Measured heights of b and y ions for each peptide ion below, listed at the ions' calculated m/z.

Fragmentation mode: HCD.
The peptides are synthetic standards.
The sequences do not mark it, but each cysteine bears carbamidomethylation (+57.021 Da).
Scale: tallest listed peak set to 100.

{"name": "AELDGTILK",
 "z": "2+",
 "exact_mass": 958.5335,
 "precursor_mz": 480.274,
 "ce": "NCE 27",
 "MZ": [147.113, 201.087, 260.197, 314.171, 323.692, 373.281, 380.234, 429.198, 444.755, 474.329, 486.219, 531.350, 587.267, 646.377, 700.351, 759.461, 813.435, 888.504],
 "y": [7, 82, 9, 4, 1, 4, 7, 1, 1, 2, 1, 25, 1, 48, 1, 100, 1, 5],
 "assignment": ["y1+", "b2+", "y2+", "b3+", "y6++", "y3+", "y7++", "b4+", "y8++", "y4+", "b5+", "y5+", "b6+", "y6+", "b7+", "y7+", "b8+", "y8+"]}

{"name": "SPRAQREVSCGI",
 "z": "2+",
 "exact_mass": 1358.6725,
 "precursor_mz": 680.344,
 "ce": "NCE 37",
 "MZ": [132.102, 189.123, 348.699, 349.154, 413.220, 588.301, 614.796, 636.828, 948.457, 1019.494],
 "y": [15, 35, 30, 56, 60, 33, 37, 31, 30, 100],
 "assignment": ["y1+", "y2+", "b6++", "y3+", "b7++", "y10++", "b11++", "y11++", "y8+", "y9+"]}

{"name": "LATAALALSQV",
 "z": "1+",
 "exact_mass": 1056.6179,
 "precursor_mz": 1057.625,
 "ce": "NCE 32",
 "MZ": [185.128, 246.145, 286.176, 333.177, 357.213, 428.250, 446.261, 517.298, 541.334, 612.372, 725.456, 812.488],
 "y": [22, 7, 12, 10, 32, 100, 3, 2, 63, 53, 8, 3],
 "assignment": ["b2+", "y2+", "b3+", "y3+", "b4+", "b5+", "y4+", "y5+", "b6+", "b7+", "b8+", "b9+"]}

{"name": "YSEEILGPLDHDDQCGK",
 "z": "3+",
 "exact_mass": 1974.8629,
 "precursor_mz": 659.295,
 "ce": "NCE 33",
 "MZ": [147.113, 204.134, 251.103, 364.165, 380.145, 430.172, 487.685, 492.223, 509.188, 544.227, 592.754, 607.250, 621.264, 622.272, 677.806, 722.277, 734.348, 735.356, 792.377, 798.870, 859.336, 863.391, 906.907, 974.363, 1087.447, 1184.500, 1241.521, 1354.606, 1467.690],
 "y": [6, 13, 23, 11, 7, 5, 7, 9, 14, 3, 41, 9, 100, 18, 60, 11, 18, 5, 1, 8, 20, 10, 8, 16, 5, 13, 23, 7, 1],
 "assignment": ["y1+", "y2+", "b2+", "y3+", "b3+", "y7++", "y8++", "y4+", "b4+", "y9++", "y10++", "y5+", "y11++", "b5+", "y12++", "y6+", "y13++", "b6+", "b7+", "y14++", "y7+", "y15++", "y16++", "y8+", "y9+", "y10+", "y11+", "y12+", "y13+"]}

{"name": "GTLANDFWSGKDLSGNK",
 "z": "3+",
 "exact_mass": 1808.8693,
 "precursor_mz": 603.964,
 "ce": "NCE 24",
 "MZ": [131.081, 147.113, 159.076, 261.156, 272.160, 318.177, 343.198, 381.211, 405.209, 409.722, 453.238, 457.241, 518.293, 546.278, 572.267, 589.285, 619.812, 633.320, 677.325, 719.336, 734.347, 769.865, 826.407, 905.469, 1091.548],
 "y": [7, 1, 9, 1, 4, 1, 4, 1, 2, 1, 4, 1, 1, 3, 1, 2, 8, 2, 12, 1, 62, 100, 55, 3, 2],
 "assignment": ["y2++", "y1+", "b2+", "y2+", "b3+", "y3+", "b4+", "y7++", "y4+", "y8++", "y9++", "b5+", "y5+", "y10++", "b6+", "b11++", "y11++", "y6+", "y12++", "b7+", "y13++", "y14++", "y15++", "y9+", "y10+"]}

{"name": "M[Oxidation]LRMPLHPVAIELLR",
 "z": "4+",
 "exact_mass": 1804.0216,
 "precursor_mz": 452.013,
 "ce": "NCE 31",
 "MZ": [175.119, 201.147, 261.127, 288.203, 322.211, 364.533, 401.287, 448.236, 455.790, 496.762, 530.330, 546.296, 581.815, 638.357, 643.414, 702.878, 714.451, 758.405, 759.420, 895.464, 910.572],
 "y": [33, 3, 3, 34, 1, 1, 61, 33, 1, 11, 53, 46, 100, 19, 6, 7, 4, 4, 2, 14, 1],
 "assignment": ["y1+", "y3++", "b2+", "y2+", "y5++", "b9+++", "y3+", "b7++", "y8++", "b8++", "y4+", "b9++", "b10++", "b11++", "y5+", "b12++", "y6+", "b6+", "b13++", "b7+", "y8+"]}

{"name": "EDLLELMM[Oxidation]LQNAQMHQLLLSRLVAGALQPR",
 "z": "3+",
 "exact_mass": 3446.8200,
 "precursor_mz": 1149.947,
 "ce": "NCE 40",
 "MZ": [175.119, 245.077, 272.172, 358.161, 400.230, 471.245, 513.314, 584.352, 600.288, 640.893, 641.373, 697.436, 712.410, 713.372, 753.978, 811.478, 818.007, 844.412, 886.536, 924.562, 952.057, 1016.086, 1051.604, 1108.626, 1172.655, 1229.197, 1368.716],
 "y": [15, 100, 34, 85, 6, 26, 5, 13, 25, 6, 13, 4, 15, 14, 5, 5, 8, 6, 22, 11, 6, 7, 10, 16, 13, 10, 5],
 "assignment": ["y1+", "b2+", "y2+", "b3+", "y3+", "b4+", "y4+", "y5+", "b5+", "y12++", "y6+", "y13++", "y7+", "b6+", "y14++", "y8+", "y15++", "b7+", "y16++", "y9+", "y17++", "y18++", "y19++", "y20++", "y21++", "y22++", "b23++"]}